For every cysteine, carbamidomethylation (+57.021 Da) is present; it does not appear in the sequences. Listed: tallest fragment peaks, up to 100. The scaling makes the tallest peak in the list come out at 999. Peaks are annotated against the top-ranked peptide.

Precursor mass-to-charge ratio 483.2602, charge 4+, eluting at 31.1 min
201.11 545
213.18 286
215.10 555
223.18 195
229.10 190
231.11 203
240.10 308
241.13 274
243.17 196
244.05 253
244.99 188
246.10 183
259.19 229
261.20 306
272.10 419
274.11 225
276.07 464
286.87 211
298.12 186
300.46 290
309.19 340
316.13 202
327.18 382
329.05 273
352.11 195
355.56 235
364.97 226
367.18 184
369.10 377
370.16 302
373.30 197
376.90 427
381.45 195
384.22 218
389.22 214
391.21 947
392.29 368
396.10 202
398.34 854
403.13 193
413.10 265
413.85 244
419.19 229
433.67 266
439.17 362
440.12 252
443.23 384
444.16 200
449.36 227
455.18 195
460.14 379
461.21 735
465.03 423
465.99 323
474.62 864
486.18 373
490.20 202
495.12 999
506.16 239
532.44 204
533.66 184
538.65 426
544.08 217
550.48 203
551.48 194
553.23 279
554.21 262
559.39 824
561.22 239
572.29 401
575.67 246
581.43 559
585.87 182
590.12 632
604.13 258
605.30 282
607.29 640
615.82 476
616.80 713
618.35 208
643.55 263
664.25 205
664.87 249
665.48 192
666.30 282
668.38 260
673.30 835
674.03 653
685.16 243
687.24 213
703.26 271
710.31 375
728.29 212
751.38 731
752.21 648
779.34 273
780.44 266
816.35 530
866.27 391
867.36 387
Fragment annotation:
ion	m/z
y8++	495.12
y9++	559.39
y10++	615.82
y11++	673.30
y13++	751.38
y14++	816.35
b5	486.18
b10++	553.23
a3	272.10
Sequence: VAEEGVDLEYGARPLRR [almost certain, 99%]
PTMs: none
Molecular formula: C83H136N26O27
Monoisotopic mass: 1929.0068 Da
Explained intensity: 16%
From protein: Negative regulator of genetic competence ClpC/MecB (clpC, P37571)
Stretches of unproven order: V1-E3, G11-R17

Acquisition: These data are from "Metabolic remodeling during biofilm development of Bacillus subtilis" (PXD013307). In terms of species, the sample is from Bacillus subtilis subsp. subtilis NCIB 3610 = ATCC 6051 = DSM 10. The sample: strain: NCIB 3610; material: pellicle biofilm cells; time: 32 h. The protease used was trypsin. MS/MS fragmentation: HCD. Expect fragment mass errors of up to 0.5 m/z.